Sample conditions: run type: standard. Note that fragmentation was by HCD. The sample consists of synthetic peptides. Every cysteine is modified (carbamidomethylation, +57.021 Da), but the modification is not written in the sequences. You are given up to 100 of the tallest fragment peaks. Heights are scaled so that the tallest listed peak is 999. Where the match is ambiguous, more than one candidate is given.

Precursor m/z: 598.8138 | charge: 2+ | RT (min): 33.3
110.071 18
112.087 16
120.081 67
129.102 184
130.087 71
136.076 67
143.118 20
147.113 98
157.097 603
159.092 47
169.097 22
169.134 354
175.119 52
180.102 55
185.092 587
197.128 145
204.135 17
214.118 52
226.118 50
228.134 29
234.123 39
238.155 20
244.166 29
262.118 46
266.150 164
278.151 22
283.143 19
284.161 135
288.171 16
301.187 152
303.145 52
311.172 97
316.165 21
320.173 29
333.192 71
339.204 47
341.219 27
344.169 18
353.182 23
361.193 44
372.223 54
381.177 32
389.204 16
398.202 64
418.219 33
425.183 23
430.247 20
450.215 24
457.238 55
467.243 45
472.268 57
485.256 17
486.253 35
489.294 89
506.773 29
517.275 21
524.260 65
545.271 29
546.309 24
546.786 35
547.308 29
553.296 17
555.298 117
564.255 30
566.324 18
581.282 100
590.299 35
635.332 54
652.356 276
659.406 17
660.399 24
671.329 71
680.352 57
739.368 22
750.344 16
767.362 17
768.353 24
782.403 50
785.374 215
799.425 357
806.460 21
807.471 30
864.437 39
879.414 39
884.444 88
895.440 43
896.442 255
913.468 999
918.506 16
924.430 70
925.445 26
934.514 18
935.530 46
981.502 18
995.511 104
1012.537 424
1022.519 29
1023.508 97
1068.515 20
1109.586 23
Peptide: SPVNFYRWK (almost certain, 99%)
Formula: C58H81N15O13 | Precursor mass error: -0.7 ppm | Share of listed intensity explained: 74% | Order not fixed by the main ion series: none
Ion assignments:
mz,ion
112.087,imm R-NH3
120.081,imm F
129.102,y_1-H2O
130.087,y_1-NH3
136.076,imm Y
147.113,y_1
157.097,a_2
159.092,imm W
169.134,int PV-CO
185.092,b_2
197.128,int PV
214.118,int VN
234.123,int NF-CO
262.118,int NF
266.150,b_3-H2O
284.161,b_3
311.172,int PVN
316.165,y_2-NH3
320.173,int YR
333.192,y_2
381.177,b_4-NH3
398.202,b_4
425.183,int NFY
457.238,y_6²⁺
467.243,int FYR
472.268,y_3-NH3
489.294,y_3
506.773,y_7²⁺
517.275,a_5
545.271,b_5
546.786,y_8-NH3²⁺
555.298,y_8²⁺
581.282,int NFYR
590.299,precursor-NH3²⁺
635.332,y_4-NH3
652.356,y_4
782.403,y_5-NH3
799.425,y_5
864.437,b_7
896.442,y_6-NH3
913.468,y_6
995.511,y_7-NH3
1012.537,y_7
1109.586,y_8